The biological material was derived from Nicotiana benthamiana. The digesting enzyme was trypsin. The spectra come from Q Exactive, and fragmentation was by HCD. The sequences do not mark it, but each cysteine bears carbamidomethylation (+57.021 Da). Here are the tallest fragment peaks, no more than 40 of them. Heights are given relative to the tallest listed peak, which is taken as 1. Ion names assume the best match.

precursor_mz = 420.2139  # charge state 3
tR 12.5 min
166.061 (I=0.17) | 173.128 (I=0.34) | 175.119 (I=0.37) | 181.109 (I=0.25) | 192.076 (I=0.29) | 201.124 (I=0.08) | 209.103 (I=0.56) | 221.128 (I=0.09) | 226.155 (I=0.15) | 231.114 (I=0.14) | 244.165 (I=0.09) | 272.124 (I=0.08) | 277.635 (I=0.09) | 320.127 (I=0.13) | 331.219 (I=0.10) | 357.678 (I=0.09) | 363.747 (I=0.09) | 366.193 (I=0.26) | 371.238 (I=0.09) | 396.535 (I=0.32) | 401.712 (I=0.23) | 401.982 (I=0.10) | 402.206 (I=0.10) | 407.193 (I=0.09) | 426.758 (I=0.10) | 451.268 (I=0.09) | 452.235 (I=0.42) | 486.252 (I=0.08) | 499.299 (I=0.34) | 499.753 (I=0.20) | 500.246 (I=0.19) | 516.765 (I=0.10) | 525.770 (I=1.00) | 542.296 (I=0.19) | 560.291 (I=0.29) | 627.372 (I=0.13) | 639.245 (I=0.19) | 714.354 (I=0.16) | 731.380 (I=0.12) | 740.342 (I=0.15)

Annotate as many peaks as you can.
175.119: y1, 331.219: y2, 731.380: y6, 366.193: y6++, 401.712: y7++, 452.235: y8++, 525.770: y9++, 396.535: y10+++, 209.103: b2, 714.354: y6-NH3, 357.678: y6-NH3++, 516.765: y9-H2O++, 181.109: a2, 272.124: int. PSS

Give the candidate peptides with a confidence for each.
AHFTAPSSERR, 99%